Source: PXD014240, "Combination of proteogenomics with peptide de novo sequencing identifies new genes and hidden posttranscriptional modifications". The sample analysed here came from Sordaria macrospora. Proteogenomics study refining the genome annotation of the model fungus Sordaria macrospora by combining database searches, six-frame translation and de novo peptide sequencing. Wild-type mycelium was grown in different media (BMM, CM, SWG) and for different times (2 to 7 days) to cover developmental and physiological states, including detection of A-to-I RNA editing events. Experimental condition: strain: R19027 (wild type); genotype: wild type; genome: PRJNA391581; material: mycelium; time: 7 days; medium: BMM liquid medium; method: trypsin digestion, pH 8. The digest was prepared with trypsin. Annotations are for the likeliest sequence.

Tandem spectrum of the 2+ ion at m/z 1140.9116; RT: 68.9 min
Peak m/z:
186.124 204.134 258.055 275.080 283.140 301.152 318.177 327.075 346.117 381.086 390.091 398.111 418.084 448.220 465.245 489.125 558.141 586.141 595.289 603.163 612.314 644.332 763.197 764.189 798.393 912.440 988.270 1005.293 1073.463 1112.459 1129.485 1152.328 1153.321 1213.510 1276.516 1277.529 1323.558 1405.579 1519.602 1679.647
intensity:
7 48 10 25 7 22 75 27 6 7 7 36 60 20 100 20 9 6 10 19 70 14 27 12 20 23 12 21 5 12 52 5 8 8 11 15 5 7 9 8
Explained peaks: 186.124 y2-H2O | 204.134 y2 | 258.055 b2 | 275.080 int NC[Carbamidomethyl] | 301.152 y3-NH3 | 318.177 y3 | 346.117 int C[Carbamidomethyl]AN | 390.091 a3 | 418.084 b3 | 448.220 y4-NH3 | 465.245 y4 | 489.125 b4 | 586.141 b5-NH3 | 595.289 y5-NH3 | 603.163 b5 | 612.314 y5 | 763.197 b6 | 798.393 y6 | 912.440 y7 | 988.270 b8-NH3 | 1005.293 b8 | 1112.459 y9-NH3 | 1129.485 y9 | 1152.328 b9 | 1276.516 y10 | 1277.529 y10 isotope
Likeliest peptide: C[Carbamidomethyl]N[Ammonia-loss]C[Carbamidomethyl]ANC[Carbamidomethyl]NQM[Oxidation]GC[Carbamidomethyl]NWFFNGK [60%]; alternatively C[Carbamidomethyl]NC[Carbamidomethyl]AN[Ammonia-loss]C[Carbamidomethyl]NQM[Oxidation]GC[Carbamidomethyl]NWFFNGK [15%]; alternatively anything else [25%]